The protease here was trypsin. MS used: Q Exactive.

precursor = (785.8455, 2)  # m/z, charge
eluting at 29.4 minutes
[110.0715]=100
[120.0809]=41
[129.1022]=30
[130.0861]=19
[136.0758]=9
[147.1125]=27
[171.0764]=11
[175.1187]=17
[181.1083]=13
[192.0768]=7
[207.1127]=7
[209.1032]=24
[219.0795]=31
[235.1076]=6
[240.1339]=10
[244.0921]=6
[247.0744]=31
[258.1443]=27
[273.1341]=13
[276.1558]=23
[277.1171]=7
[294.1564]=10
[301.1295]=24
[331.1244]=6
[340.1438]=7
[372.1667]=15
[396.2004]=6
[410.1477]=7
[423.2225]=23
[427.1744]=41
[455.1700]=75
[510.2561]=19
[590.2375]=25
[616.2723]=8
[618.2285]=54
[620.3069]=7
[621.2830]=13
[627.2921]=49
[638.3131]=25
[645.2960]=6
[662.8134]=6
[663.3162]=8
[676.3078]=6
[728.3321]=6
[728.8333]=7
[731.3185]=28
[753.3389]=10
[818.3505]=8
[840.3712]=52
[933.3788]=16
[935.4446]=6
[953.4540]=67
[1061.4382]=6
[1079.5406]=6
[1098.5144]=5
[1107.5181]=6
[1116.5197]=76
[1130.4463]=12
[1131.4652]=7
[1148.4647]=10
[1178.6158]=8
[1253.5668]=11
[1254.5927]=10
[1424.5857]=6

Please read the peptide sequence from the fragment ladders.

For precursor m/z 785.8455 and charge 2+: neutral mass 1569.676 Da.

y series (read from the C-terminus; start 19.018, water plus a proton):
y1 147.1125: +128.0947 = K
y2 276.1558: +129.0433 = E
y3 423.2225: +147.0667 = F
y4 510.2561: +87.0336 = S
y5 638.3131: +128.0570 = Q
y6 753.3389: +115.0258 = D
y7 840.3712: +87.0323 = S
y8 953.4540: +113.0828 = L/I
y9 1116.5197: +163.0657 = Y
y10 1253.5668: +137.0471 = H
From the last y ion to the whole peptide (MH+): 317.12 = a gap consistent with M + W

b ladder as read from the N-terminus, with a proton (1.007) as the base:
b2 247.0744: +246.0671 = a gap consistent with D + M
b4 455.1700: +208.0956 = a gap consistent with A + H
b5 618.2285: +163.0585 = Y
b6 731.3185: +113.0900 = L/I
b7 818.3505: +87.0320 = S
b8 933.3788: +115.0283 = D
b9 1061.4382: +128.0594 = Q
b10 1148.4647: +87.0265 = S
b12 1424.5857: +276.1210 = a gap consistent with E + F
From the last b ion up to MH+ less water: 128.09 = K

b 247.0744 plus y 1253.5668 differs from the neutral mass plus two protons by 71.05 = A

Reading, N- to C-terminus: [gap 246.0671]AHYLSDQSFEK (unresolved stretches are given as masses). Any L could be I.

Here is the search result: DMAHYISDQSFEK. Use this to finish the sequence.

Gap 246.0671 -> DM (246.067)
Whole peptide: calculated 1569.677 Da, measured 1569.676.

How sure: firm
Assignments: 147.1125 = y1+ | 276.1558 = y2+ | 423.2225 = y3+ | 510.2561 = y4+ | 638.3131 = y5+ | 753.3389 = y6+ | 840.3712 = y7+ | 953.4540 = y8+ | 1116.5197 = y9+ | 1253.5668 = y10+ | 627.2921 = y10++ | 662.8134 = y11++ | 728.3321 = y12++ | 247.0744 = b2+ | 455.1700 = b4+ | 618.2285 = b5+ | 731.3185 = b6+ | 818.3505 = b7+ | 933.3788 = b8+ | 1061.4382 = b9+ | 1148.4647 = b10+ | 1424.5857 = b12+ | 129.1022 = y1-H2O+ | 130.0861 = y1-NH3+ | 258.1443 = y2-H2O+ | 620.3069 = y5-H2O+ | 621.2830 = y5-NH3+ | 935.4446 = y8-H2O+ | 1098.5144 = y9-H2O+ | 1130.4463 = b10-H2O+ | 219.0795 = a2+ | 427.1744 = a4+ | 590.2375 = a5+ | 181.1083 = int(AH-CO) | 207.1127 = int(SF-CO) | 209.1032 = int(AH) | 235.1076 = int(SF) | 244.0921 = int(DQ) | 273.1341 = int(HY-CO) | 277.1171 = int(FE) | 301.1295 = int(HY) | 331.1244 = int(SDQ) | 340.1438 = int(MAH) | 372.1667 = int(AHY) | 110.0715 = imm. H | 120.0809 = imm. F | 136.0758 = imm. Y | 663.3162 = y11++ isotope | 728.8333 = y12++ isotope